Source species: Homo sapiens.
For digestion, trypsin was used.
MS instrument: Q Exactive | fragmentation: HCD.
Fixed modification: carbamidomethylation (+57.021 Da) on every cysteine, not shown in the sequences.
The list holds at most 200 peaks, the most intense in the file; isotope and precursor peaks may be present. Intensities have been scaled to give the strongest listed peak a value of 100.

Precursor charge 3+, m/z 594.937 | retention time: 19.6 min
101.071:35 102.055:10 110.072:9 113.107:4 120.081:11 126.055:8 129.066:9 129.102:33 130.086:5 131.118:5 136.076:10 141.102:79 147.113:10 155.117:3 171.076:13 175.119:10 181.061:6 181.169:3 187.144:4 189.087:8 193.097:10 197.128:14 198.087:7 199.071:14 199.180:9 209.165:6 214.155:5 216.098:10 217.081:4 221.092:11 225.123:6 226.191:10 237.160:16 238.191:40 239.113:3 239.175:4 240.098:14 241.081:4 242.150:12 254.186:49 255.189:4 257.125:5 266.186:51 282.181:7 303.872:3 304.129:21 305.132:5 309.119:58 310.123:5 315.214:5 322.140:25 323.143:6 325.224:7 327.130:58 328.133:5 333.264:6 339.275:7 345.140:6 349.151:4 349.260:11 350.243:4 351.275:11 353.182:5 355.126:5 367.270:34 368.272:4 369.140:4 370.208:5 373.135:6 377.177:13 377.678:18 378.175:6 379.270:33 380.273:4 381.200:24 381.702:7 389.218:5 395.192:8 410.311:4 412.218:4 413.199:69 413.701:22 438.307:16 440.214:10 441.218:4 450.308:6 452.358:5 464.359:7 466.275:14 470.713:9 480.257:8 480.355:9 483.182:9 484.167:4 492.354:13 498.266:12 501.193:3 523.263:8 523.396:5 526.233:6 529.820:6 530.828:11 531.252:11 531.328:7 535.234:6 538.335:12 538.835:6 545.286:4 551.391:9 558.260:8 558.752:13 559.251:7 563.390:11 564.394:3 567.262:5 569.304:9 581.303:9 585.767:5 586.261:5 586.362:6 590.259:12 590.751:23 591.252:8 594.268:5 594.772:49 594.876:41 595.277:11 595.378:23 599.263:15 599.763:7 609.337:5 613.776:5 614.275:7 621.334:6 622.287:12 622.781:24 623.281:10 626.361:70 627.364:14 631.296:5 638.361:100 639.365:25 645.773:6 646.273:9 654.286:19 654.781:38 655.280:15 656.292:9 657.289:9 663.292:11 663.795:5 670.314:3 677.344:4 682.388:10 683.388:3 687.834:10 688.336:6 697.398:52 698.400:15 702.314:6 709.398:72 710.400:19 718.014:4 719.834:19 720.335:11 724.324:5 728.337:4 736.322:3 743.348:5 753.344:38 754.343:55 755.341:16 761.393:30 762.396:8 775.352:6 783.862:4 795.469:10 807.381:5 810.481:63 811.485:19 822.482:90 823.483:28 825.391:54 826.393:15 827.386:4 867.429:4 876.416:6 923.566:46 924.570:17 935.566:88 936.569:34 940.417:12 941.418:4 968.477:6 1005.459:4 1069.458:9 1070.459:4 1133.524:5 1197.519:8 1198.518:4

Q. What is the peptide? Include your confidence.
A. ESQLQQEDPM(+15.99)DRYK 99%

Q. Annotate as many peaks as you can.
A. 413.199 (y6²⁺), 327.130 (b3-H2O), 825.391 (y6), 654.781 (y10-NH3²⁺), 101.071 (immonium Q), 129.102 (y1-H2O), 761.393 (y6-CH4SO), 381.200 (y6-CH4SO²⁺), 590.751 (y9-NH3²⁺), 413.701 (y6²⁺ isotope), 654.286 (y10-H2O²⁺), 719.834 (y11²⁺), 655.280 (y10-NH3²⁺ isotope), 826.393 (y6 isotope), 599.263 (y9²⁺), 466.275 (y3), 199.071 (b2-H2O), 590.259 (y9-H2O²⁺), 940.417 (y7), 498.266 (int. QLQQ), 663.292 (y10²⁺), 720.335 (y11²⁺ isotope), 687.834 (y11-CH4SO²⁺), 102.055 (a1), 147.113 (y1), 440.214 (b4-H2O), 136.076 (immonium Y), 581.303 (y4), 1069.458 (y8), 470.713 (y7²⁺), 762.396 (y6-CH4SO isotope), 189.087 (a2), 1197.519 (y9), 591.252 (y9-NH3²⁺ isotope), 599.763 (y9²⁺ isotope), 381.702 (y6-CH4SO²⁺ isotope), 373.135 (int. QED), 535.234 (y8²⁺), 345.140 (b3), 526.233 (y8-H2O²⁺), 688.336 (y11-CH4SO²⁺ isotope), 876.416 (y7-CH4SO), 775.352 (y12-NH3²⁺), 130.086 (y1-NH3), 663.795 (y10²⁺ isotope), 328.133 (b3-H2O isotope), 1133.524 (y9-CH4SO), 807.381 (y6-H2O), 631.296 (y10-CH4SO²⁺), 370.208 (int. QLQ), 567.262 (y9-CH4SO²⁺), 355.126 (int. QED-H2O), 1070.459 (y8 isotope), 441.218 (b4-H2O isotope), 941.418 (y7 isotope), 827.386 (y13²⁺), 1005.459 (y8-CH4SO), 1198.518 (y9 isotope), 217.081 (b2), 783.862 (y12²⁺), 728.337 (y5), 501.193 (int. QQED)

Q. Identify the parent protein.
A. Rab GTPase-activating protein 1-like (RABGAP1L, Q5R372), residues 798 to 811.

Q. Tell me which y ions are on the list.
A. y1, y3, y4, y5, y6, y7, y8, y9, y10, y11, y12 and y13.

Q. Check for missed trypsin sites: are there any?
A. After R12; 1 in total.

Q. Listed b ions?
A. b2 and b3.